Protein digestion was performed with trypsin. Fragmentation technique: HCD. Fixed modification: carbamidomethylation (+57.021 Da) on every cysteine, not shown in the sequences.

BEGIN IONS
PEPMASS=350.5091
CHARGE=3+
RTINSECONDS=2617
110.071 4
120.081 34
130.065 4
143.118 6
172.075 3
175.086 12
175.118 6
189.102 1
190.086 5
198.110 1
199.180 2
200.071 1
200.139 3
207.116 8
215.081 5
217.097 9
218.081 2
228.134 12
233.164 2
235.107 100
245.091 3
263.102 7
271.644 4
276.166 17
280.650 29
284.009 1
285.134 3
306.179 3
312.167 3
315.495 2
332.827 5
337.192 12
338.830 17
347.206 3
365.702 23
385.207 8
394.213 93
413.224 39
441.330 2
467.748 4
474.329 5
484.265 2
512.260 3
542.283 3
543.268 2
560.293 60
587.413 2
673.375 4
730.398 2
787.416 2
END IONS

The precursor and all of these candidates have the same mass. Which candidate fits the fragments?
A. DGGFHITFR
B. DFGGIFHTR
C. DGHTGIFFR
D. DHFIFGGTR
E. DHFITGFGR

Option: B; peptide: DFGGIFHTR.

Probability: 99%
Assignments: 110.071 [H immonium]; 120.081 [F immonium]; 175.118 [y1]; 198.110 [y3-H2O++]; 207.116 [y3++]; 228.134 [int GGI]; 235.107 [a2]; 245.091 [b2-H2O]; 263.102 [b2]; 271.644 [y4-H2O++]; 276.166 [y2]; 280.650 [y4++]; 285.134 [int FH]; 312.167 [y8+++]; 337.192 [y5++]; 365.702 [y6++]; 385.207 [y7-H2O++]; 394.213 [y7++]; 413.224 [y3]; 467.748 [y8++]; 542.283 [y4-H2O]; 543.268 [y4-NH3]; 560.293 [y4]; 673.375 [y5]; 730.398 [y6]; 787.416 [y7]